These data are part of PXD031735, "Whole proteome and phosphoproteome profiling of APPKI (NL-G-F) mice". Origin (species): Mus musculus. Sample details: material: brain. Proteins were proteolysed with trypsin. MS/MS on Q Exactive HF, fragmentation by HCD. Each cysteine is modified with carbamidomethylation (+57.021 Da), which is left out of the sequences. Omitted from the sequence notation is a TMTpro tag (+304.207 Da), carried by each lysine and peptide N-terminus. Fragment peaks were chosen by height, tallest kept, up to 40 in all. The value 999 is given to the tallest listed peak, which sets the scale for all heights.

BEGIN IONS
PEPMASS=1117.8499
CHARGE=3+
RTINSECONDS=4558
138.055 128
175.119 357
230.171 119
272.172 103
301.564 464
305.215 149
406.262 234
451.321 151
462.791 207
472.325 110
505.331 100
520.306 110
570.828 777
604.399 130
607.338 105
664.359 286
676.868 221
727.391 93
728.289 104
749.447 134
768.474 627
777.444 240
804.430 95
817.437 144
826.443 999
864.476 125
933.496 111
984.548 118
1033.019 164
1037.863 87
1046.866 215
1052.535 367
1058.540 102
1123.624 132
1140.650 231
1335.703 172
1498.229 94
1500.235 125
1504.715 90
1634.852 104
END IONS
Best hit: TNSGISS(ph)ASGGS(ph)TEPTTPDSERPAQALLR
Certainty: 0.30
Competing matches: TNSGISSAS(ph)GGS(ph)TEPTTPDSERPAQALLR, 0.25; TNSGISS(ph)ASGGST(ph)EPTTPDSERPAQALLR, 0.15; TNSGISSAS(ph)GGST(ph)EPTTPDSERPAQALLR, 0.15
Taxon: Mus musculus
Matched peaks for the first candidate: y1 = 175.119 | whole tag = 305.215 | b1 = 406.262 | y8^2+ = 462.791 | y4 = 472.325 | b2 = 520.306 | y10^2+ = 570.828 | b3 = 607.338 | b4 = 664.359 | y12^2+ = 676.868 | y13^2+ = 727.391 | a5 = 749.447 | y7 = 768.474 | b5 = 777.444 | y15-H2O^2+ = 817.437 | y15^2+ = 826.443 | b6 = 864.476 | b7-H3PO4 = 933.496 | y20-H3PO4^2+ = 1033.019 | y10-NH3 = 1123.624 | y10 = 1140.650 | y12-NH3 = 1335.703 | y15-NH3 = 1634.852